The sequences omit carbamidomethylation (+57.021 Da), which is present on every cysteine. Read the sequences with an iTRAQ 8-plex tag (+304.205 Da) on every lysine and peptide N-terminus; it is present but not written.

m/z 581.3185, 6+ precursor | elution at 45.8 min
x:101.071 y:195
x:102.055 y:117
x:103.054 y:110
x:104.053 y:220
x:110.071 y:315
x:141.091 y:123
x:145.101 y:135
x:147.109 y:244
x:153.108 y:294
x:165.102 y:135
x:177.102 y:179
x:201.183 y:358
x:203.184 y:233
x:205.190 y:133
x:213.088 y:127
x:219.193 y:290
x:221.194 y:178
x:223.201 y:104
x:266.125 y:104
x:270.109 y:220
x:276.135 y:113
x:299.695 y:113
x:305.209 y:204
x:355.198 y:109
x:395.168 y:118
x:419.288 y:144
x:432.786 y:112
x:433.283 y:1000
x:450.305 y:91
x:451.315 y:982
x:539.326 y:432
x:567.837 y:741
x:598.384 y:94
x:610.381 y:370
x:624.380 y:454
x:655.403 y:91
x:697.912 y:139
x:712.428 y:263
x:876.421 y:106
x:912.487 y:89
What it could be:
* QKPDGIFQEDGPVIHQEMIGGFK - 90%
Modifications: only the fixed ones; Theoretical neutral mass: 3481.8796 Da; Matched intensity: 64%; Observed mass: 3481.867 Da
Labelled peaks:
x:101.071 y:195 ann:Q immonium
x:102.055 y:117 ann:E immonium
x:103.054 y:110 ann:?
x:104.053 y:220 ann:M immonium
x:110.071 y:315 ann:H immonium
x:141.091 y:123 ann:?
x:145.101 y:135 ann:?
x:147.109 y:244 ann:?
x:153.108 y:294 ann:?
x:165.102 y:135 ann:?
x:177.102 y:179 ann:?
x:201.183 y:358 ann:?
x:203.184 y:233 ann:?
x:205.190 y:133 ann:?
x:213.088 y:127 ann:PD internal
x:219.193 y:290 ann:?
x:221.194 y:178 ann:?
x:223.201 y:104 ann:?
x:266.125 y:104 ann:HQ internal
x:270.109 y:220 ann:PDG internal
x:276.135 y:113 ann:FQ internal
x:299.695 y:113 ann:y2^2
x:305.209 y:204 ann:tag ion
x:355.198 y:109 ann:?
x:395.168 y:118 ann:HQE internal
x:419.288 y:144 ann:?
x:432.786 y:112 ann:?
x:433.283 y:1000 ann:b2^2
x:450.305 y:91 ann:?
x:451.315 y:982 ann:y1
x:539.326 y:432 ann:b4^2
x:567.837 y:741 ann:b5^2
x:598.384 y:94 ann:y2
x:610.381 y:370 ann:?
x:624.380 y:454 ann:b6^2
x:655.403 y:91 ann:y3
x:697.912 y:139 ann:b7^2
x:712.428 y:263 ann:y4
x:876.421 y:106 ann:?
x:912.487 y:89 ann:b11^2

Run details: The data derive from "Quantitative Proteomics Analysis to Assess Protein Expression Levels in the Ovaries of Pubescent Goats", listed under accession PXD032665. The specimen is from Capra hircus. Digestion was done with trypsin. MS used: Q Exactive HF.